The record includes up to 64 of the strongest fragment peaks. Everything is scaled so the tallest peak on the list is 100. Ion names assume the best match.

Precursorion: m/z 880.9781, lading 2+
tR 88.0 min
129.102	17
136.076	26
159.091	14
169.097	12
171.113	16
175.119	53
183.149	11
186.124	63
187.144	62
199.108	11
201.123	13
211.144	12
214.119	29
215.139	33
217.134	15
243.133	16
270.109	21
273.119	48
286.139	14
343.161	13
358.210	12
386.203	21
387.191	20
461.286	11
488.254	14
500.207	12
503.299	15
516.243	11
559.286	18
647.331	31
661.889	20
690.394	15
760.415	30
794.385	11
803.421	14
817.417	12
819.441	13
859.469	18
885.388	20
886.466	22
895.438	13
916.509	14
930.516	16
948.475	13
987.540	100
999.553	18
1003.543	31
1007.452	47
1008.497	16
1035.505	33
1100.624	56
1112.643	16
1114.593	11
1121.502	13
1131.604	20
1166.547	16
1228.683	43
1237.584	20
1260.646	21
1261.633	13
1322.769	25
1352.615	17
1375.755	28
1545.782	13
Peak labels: 175.119 -> y_1; 647.331 -> y_6; 760.415 -> y_7; 930.516 -> y_9; 987.540 -> y_10; 1100.624 -> y_11; 1228.683 -> y_12; 1375.755 -> y_13; 273.119 -> b_3; 386.203 -> b_4; 516.243 -> b_5-NH3; 358.210 -> a_4
ID: TGNLFQLGAVLGC[Propionamide]AAVR [fair]
Precursor neutral mass: 1759.942 Da

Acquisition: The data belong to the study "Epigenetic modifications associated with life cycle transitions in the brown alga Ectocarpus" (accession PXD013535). Sample from Ectocarpus siliculosus. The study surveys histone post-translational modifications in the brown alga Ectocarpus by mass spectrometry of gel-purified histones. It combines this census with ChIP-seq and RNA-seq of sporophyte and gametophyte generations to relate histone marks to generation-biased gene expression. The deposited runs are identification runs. Sample details: strain: Ec32; material: histones from isolated nuclei; extract: acid-extracted histones, SDS-PAGE gel band, protease digest. Digestion protease: trypsin. The peptide ions were fragmented by HCD; the mass spectrometer was Q Exactive HF-X.